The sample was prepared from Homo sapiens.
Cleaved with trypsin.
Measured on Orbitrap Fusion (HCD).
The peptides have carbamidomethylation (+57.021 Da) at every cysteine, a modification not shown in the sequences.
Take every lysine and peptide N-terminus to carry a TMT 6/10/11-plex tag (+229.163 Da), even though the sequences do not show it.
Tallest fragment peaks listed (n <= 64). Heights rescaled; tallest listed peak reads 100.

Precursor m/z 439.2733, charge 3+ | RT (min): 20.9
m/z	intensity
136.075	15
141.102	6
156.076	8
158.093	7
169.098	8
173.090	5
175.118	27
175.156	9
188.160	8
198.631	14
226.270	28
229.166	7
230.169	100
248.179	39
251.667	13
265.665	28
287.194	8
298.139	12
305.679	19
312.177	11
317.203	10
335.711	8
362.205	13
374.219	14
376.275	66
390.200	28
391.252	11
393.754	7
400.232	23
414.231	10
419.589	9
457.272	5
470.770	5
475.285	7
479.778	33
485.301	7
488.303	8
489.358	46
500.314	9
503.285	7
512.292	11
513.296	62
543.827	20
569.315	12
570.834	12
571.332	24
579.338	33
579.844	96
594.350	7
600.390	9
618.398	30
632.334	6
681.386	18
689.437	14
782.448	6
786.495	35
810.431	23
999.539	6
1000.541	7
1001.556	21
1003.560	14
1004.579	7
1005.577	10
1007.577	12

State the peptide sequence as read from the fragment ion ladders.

The precursor appears at m/z 439.2733 with charge 3+; its neutral mass is 1314.798 Da.

With water plus a proton (19.018) as the starting point, the y ladder from the C-terminus reads:
y1 376.275: +357.257 = K(+229.16)
y2 489.358: +113.083 = L/I
y3 618.398: +129.040 = E
y4 689.437: +71.039 = A
y5 786.495: +97.058 = P
From the last y ion to the intact peptide (MH+): 529.31 = an unresolved gap

From a start of one proton (1.007), the b ions read from the N-terminal end:
b1 317.203: +316.196 = S with the terminal +229.16
b2 374.219: +57.016 = G

From b 374.219, y 786.495 and the neutral mass: 156.10 = R

The peptide SGRPAELK is the match, with a theoretical mass of 1314.803 Da. The masses do not tell L from I, so that choice is not read from the ladders.

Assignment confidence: 99%
What each peak is:
whole tag 230.169
y1 376.275
b3-NH3 513.296
y2 489.358
y5 786.495
y3 618.398
b3²⁺ 265.665
b6-NH3 810.431
b4-NH3²⁺ 305.679
b5-NH3 681.386
y4 689.437
b2 374.219
internal-PAE 298.139
b1 317.203
b6²⁺ 414.231
y7²⁺ 500.314
y3-H2O 600.390
y5²⁺ 393.754
b7²⁺ 470.770